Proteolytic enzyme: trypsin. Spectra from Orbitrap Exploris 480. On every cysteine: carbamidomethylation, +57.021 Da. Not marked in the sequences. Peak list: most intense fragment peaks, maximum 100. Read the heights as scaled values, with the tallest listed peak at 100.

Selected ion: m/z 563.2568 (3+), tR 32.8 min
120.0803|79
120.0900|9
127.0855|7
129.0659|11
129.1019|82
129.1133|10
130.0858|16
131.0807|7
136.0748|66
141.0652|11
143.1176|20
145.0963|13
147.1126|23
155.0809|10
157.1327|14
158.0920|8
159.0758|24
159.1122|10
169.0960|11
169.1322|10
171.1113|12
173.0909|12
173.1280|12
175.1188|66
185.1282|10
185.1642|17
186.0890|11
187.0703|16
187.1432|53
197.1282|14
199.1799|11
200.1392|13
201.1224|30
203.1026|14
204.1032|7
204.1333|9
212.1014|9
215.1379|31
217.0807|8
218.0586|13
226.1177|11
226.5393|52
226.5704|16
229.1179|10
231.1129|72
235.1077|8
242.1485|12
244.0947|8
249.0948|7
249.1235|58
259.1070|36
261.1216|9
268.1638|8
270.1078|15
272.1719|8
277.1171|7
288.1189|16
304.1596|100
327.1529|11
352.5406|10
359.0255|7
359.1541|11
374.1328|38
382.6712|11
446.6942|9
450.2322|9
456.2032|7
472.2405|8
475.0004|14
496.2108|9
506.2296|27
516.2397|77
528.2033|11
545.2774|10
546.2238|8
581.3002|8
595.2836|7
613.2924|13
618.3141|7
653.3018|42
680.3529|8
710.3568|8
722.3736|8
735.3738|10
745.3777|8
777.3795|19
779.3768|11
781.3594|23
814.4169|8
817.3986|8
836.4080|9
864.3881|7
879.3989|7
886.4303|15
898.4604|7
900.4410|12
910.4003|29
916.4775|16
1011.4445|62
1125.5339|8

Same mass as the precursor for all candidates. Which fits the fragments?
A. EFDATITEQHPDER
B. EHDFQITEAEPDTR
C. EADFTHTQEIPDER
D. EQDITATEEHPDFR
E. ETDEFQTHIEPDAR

The peptide is EFDATITEQHPDER (A).

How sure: 99%
Ions assigned: 120.0803 (imm(F)), 129.1133 (imm(R)), 158.0920 (y1-NH3), 175.1188 (y1), 249.1235 (a2), 259.1070 (b2-H2O), 270.1078 (internal DAT-H2O), 277.1171 (b2), 288.1189 (internal DAT), 304.1596 (y2), 327.1529 (y5(2+)), 359.1541 (internal TEQ), 374.1328 (b3-H2O), 382.6712 (y6-NH3(2+)), 446.6942 (y7-H2O(2+)), 472.2405 (internal ITEQ), 496.2108 (internal TEQH), 506.2296 (y8(2+)), 516.2397 (y4), 546.2238 (b5-H2O), 613.2924 (y10(2+)), 653.3018 (y5), 781.3594 (y6), 910.4003 (y7), 1011.4445 (y8)